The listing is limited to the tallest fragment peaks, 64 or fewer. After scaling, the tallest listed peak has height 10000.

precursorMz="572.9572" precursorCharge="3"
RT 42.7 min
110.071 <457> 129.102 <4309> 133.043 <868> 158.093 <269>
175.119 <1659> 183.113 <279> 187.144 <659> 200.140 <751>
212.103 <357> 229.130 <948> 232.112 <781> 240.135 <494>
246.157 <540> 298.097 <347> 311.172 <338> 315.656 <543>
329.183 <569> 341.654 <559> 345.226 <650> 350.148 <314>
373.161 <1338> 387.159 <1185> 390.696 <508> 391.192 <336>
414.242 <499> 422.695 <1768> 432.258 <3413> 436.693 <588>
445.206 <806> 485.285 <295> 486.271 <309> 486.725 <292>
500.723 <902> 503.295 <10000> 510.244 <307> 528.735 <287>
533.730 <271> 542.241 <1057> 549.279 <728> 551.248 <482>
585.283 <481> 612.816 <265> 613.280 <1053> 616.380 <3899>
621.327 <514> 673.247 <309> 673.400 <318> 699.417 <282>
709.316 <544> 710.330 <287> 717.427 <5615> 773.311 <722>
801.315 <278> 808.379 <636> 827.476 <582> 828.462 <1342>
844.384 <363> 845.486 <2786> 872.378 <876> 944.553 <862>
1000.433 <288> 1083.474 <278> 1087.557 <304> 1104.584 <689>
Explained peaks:
110.071  imm H
133.043  imm C(cam)
158.093  y1-NH3
175.119  y1
183.113  b2-NH3
200.140  b2
229.130  y2-NH3
246.157  y2
298.097  internal HC[Carbamidomethyl]
311.172  b3-H2O
329.183  b3
345.226  y3
387.159  b6^2+
432.258  y4
436.693  b7^2+
485.285  y5-H2O
486.271  y5-NH3
500.723  b8^2+
503.295  y5
542.241  b9-H2O^2+
549.279  y14^3+
551.248  b9^2+
585.283  a5
612.816  y11-NH3^2+
613.280  b5
616.380  y6
621.327  y11^2+
699.417  y7-H2O
709.316  b6-CH4SO
717.427  y7
773.311  b6
808.379  b7-CH4SO
827.476  y8-H2O
828.462  y8-NH3
844.384  a7
845.486  y8
872.378  b7
944.553  y9
1000.433  b8
1083.474  b9-H2O
1087.557  y10-NH3
1104.584  y10
Sequence: AKEM[Oxidation]HC[Carbamidomethyl]VQTIASVAR (98%)
Monoisotopic mass: 1715.8447 Da
Share of listed intensity explained: 76%
Bond coverage: 14 of 14
Source protein: GATOR2 complex protein WDR24 (WDR24, Q96S15)
Position in protein: 242-256
Species: Homo sapiens
Residues the ladder does not order: none

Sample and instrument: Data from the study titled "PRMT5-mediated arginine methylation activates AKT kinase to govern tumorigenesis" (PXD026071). The biological source of the sample is Homo sapiens. Recorded for this sample: strain: HEK293T; material: cells; genotype: HA-AKT1 overexpression; time: 48 h post transfection; extract: HA immunoprecipitation, AKT1 gel band. Protease: trypsin. Tandem mass spectra were obtained on Orbitrap Fusion Lumos by means of HCD fragmentation.